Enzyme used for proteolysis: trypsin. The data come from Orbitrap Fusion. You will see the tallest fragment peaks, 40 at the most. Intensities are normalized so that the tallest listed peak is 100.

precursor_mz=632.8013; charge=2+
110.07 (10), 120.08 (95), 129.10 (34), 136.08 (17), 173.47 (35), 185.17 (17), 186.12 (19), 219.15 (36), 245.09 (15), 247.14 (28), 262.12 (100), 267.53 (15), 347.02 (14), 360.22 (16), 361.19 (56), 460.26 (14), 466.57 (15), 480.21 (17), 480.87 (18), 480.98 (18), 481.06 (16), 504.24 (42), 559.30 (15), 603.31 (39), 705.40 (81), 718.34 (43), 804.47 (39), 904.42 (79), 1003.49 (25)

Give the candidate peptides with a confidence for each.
{"FNVWDVGGQDK": "confident"}

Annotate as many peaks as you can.
504.24 -> y5 | 603.31 -> y6 | 718.34 -> y7 | 904.42 -> y8 | 1003.49 -> y9 | 262.12 -> b2 | 361.19 -> b3 | 129.10 -> y1-H2O | 245.09 -> b2-NH3 | 120.08 -> imm(F)

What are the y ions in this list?
y5, y6, y7, y8 and y9.

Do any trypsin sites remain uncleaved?
Count: 0.

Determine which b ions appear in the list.
b2 and b3.

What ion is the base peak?
It is b2 at m/z 262.12: the first 2 residues (FN), charge 1+.